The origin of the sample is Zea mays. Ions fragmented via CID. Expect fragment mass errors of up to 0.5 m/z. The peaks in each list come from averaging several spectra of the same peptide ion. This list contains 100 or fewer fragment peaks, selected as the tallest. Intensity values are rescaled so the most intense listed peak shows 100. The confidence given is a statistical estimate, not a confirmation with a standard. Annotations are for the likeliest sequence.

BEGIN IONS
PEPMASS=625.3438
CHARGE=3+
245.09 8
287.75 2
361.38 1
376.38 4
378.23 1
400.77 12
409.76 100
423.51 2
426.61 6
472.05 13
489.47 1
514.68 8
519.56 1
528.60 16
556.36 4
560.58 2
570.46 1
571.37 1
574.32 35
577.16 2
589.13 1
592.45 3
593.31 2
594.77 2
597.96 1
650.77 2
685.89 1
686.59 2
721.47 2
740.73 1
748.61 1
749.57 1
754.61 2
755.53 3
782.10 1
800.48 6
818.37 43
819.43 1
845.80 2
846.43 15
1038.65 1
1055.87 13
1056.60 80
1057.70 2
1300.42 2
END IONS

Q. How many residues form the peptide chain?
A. Its length is 12 residues.

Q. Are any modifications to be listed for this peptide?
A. Reportable modification: yes; a TMT 6/10/11-plex tag on the N-terminus, carbamidomethylation on C5, oxidation on M9 and a TMT 6/10/11-plex tag on K12.

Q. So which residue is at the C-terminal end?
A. Lysine, written K.

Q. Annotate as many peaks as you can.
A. {"376.38": "y1 +K[+229.1629]", "574.32": "y3 +PT", "818.37": "y5 +PM[+15.9949]", "409.76": "y5 2+", "514.68": "y7 2+ +PL", "846.43": "b5", "472.05": "b6 2+ +P", "1056.60": "b7 +L", "528.60": "b7 2+", "1300.42": "b9 +PM[+15.9949]", "650.77": "b9 2+", "556.36": "y3-H2O", "800.48": "y5-H2O", "400.77": "y5-H2O 2+", "819.43": "y5 iso1", "1057.70": "b7 iso1"}

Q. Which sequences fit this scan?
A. [+229.1629]-DLIDC[+57.0215]PLPM[+15.9949]PTK[+229.1629] (confidence 0.99)

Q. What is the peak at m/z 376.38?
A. It is y1 at m/z 376.38: the last residue (K), charge 1+.

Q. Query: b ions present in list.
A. b5, b6, b7 and b9.

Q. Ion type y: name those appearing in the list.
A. y1, y3, y5 and y7.